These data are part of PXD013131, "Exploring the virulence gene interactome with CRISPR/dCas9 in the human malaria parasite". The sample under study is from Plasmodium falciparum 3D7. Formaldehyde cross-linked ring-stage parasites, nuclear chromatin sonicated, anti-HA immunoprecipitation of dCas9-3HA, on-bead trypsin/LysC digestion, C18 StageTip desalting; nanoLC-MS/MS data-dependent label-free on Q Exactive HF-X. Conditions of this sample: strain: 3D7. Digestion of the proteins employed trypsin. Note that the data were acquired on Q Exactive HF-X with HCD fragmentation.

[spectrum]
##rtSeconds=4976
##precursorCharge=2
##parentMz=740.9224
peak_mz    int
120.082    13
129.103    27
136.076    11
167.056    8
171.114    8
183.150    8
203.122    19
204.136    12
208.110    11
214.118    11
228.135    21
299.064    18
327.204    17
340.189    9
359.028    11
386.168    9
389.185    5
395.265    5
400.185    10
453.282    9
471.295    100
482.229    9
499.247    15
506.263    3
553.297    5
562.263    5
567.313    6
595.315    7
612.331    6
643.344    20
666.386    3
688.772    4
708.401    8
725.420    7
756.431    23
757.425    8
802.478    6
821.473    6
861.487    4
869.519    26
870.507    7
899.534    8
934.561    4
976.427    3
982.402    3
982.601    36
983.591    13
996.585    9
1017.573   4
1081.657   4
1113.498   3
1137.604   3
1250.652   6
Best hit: GDINVLLLGDPGLGK
P(correct): 99%
Other candidates: none
Mods: none | Mass error: +0.4 ppm | Taxon: Plasmodium falciparum | Neutral mass: 1479.830 Da
Assigned peaks: y1-H2O = 129.103 | internal LG = 171.114 | y2 = 204.136 | internal NV = 214.118 | internal IN = 228.135 | internal INV = 327.204 | b4 = 400.185 | y5 = 471.295 | b5-NH3 = 482.229 | b5 = 499.247 | b6-NH3 = 595.315 | b6 = 612.331 | y7 = 643.344 | b7-NH3 = 708.401 | b7 = 725.420 | y8 = 756.431 | b8-NH3 = 821.473 | y9 = 869.519 | y10 = 982.601 | y11 = 1081.657